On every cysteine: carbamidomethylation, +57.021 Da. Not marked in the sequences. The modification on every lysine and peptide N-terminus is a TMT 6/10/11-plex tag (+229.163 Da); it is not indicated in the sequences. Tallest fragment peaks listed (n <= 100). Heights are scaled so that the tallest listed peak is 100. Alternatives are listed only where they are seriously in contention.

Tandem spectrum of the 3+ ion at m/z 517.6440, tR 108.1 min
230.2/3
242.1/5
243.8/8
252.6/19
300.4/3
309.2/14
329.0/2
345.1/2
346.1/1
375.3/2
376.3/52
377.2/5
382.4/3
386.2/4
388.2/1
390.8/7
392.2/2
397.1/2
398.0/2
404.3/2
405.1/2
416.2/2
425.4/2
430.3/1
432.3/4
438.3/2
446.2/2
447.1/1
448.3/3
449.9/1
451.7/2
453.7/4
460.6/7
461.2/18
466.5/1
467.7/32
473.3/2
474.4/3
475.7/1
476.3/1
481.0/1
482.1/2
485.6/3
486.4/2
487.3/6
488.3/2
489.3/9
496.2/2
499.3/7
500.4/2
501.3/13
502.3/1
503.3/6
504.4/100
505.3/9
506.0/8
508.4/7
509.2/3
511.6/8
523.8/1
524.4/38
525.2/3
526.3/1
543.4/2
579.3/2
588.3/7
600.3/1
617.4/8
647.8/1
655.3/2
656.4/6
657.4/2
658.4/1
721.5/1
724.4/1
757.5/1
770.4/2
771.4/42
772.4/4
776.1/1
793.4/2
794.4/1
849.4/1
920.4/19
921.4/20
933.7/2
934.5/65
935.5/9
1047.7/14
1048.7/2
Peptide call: LEALDYLQK
Posterior probability: 99%
Competing matches: none found
Calculated mass: 1549.9121 Da; Mass error: -1.3 ppm; Explained intensity: 67%; Protein's organism: Homo sapiens; Residues the ladder does not order: L1-L4
Fragment annotation: 504.4 -> y2, 934.5 -> b6, 376.3 -> y1, 771.4 -> b5, 524.4 -> b7++, 467.7 -> b6++, 252.6 -> y2++, 1047.7 -> b7, 309.2 -> y3++, 505.3 -> y2 13C, 935.5 -> b6 13C, 511.6 -> p-H2O+++, 617.4 -> y3, 588.3 -> b8++, 390.8 -> y4++, 487.3 -> y2-NH3, 656.4 -> b4, 377.2 -> y1 13C, 772.4 -> b5 13C, 386.2 -> b5++, 448.3 -> y5++, 1048.7 -> b7 13C, 657.4 -> b4 13C, 579.3 -> b8-H2O++, 488.3 -> y2-NH3 13C

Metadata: Organism(s): Homo sapiens. Sample conditions: fraction: 18. Proteins were proteolysed with trypsin. Precursors were fragmented using CID; instrument: Orbitrap Fusion Lumos. Fragment m/z values are accurate only to about 0.5.